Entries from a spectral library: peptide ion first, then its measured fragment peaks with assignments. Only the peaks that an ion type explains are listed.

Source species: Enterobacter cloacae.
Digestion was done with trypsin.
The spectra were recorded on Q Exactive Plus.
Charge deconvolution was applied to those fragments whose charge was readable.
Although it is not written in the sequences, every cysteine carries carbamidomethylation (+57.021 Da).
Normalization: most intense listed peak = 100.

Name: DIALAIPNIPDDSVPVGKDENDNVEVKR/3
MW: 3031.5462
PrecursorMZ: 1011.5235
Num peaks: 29
212.1034 5 int(PN)
229.1187 6 b2
256.1664 3 int(ALA)
300.1559 17 b3
325.1887 5 int(IPN)
369.2479 3 int(IALA)
385.2464 2 a4
413.2410 14 b4
438.2711 2 int(IPNI)
456.2835 5 a5
466.2659 3 b5-18
484.2786 27 b5
537.2698 1 int(PNIPD)
569.3669 2 a6
597.3616 5 b6
652.2953 4 int(PNIPDD)
744.4376 4 y6
950.4755 4 y17(2+)
1102.5555 3 y9
1217.5872 2 y10
1275.1599 3 y23(2+)
1402.7002 4 y12
1598.8169 36 y14
1784.9197 8 y16
2094.0244 3 y19-18
2112.0276 35 y19
2225.1116 5 y20
2419.1924 9 y22-17
2436.2070 100 y22
Reliability: firm, 99%

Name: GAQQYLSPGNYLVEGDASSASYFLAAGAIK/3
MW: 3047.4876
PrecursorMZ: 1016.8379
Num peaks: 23
257.1252 29 b3
388.2571 35 y4
459.2954 30 y5
530.3361 43 y6
545.2728 22 int(PGNYL)
548.2465 25 b5
643.4221 18 y7
661.3305 40 b6
748.3632 51 b7
756.3763 18 y16-17(2+)
790.4860 52 y8
953.5493 43 y9
1040.5811 94 y10
1111.6191 56 y11
1179.5562 17 b11
1198.6581 62 y12
1285.6821 100 y13
1356.7147 30 y14
1391.7191 18 b13
1471.7382 21 y15
1528.7683 54 y16
1657.8143 72 y17
2301.1516 43 y23
Reliability: firm, 99%

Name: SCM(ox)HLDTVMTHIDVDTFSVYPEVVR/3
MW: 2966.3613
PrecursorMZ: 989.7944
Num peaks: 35
248.0703 8 b2
532.1645 13 b4
599.3521 44 y5
645.2507 12 b5
656.2661 8 b11-18(2+)
760.2728 8 b6
762.4172 51 y6
861.4856 21 y7
942.3858 8 b8-18
948.5172 70 y8
960.3901 10 b8
1091.4326 9 b9
1095.5883 44 y9
1128.4899 8 b10-64
1174.4674 24 b10-18
1192.4802 27 b10
1196.6342 62 y10
1218.6040 13 y21(2+)
1265.5436 14 b11-64
1301.5460 22 a11
1311.6628 86 y11
1329.5388 44 b11
1410.7253 41 y12
1414.6257 7 a12
1442.6295 16 b12
1493.6598 20 b13-64
1525.7535 100 y13
1557.6482 73 b13
1638.8395 52 y14
1656.7302 18 b14
1707.7574 11 b15-64
1775.9124 16 y15
1854.7849 26 b16-18
2088.8860 19 b18-18
2323.1248 25 y20
Reliability: firm, 99%

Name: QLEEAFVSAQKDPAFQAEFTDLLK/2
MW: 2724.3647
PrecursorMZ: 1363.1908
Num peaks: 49
242.1504 3 b2
260.1972 3 y2
330.1316 3 int(EEA)
354.1658 4 b3-17
373.2819 8 y3
483.2102 6 b4-17
488.3101 4 y4
500.2367 3 b4
554.2473 15 b5-17
571.2736 7 b5
589.3622 5 y5
690.3504 3 a6
700.3350 3 b6-18
701.3174 10 b6-17
718.3414 9 b6
736.4262 9 y6
799.3997 3 b7-18
800.3881 6 b7-17
817.4120 8 b7
865.4663 6 y7
936.5049 8 y8
957.4707 4 b9-18
975.4793 4 b9
1064.5673 6 y9
1085.5272 3 b10-18
1103.5388 4 b10
1211.6313 8 y10
1328.6553 4 b12-18
1329.6392 17 b12-17
1346.6627 25 b12
1379.7223 61 y12
1476.7379 4 y13-18
1494.7496 21 y13
1514.7457 3 b14
1622.8439 15 y14
1643.8026 3 b15-18
1733.8816 7 y15-17
1750.9023 8 y15
1821.9355 10 y16
1843.9001 3 b17-17
1908.9756 33 y17
2008.0391 3 y18
2009.0409 5 y18 M+1
2155.1096 5 y19
2226.1367 7 y20
2335.0974 4 b21-18
2355.1748 6 y21
2484.2334 4 y22
2725.3792 100 precursor
Reliability: firm, 99%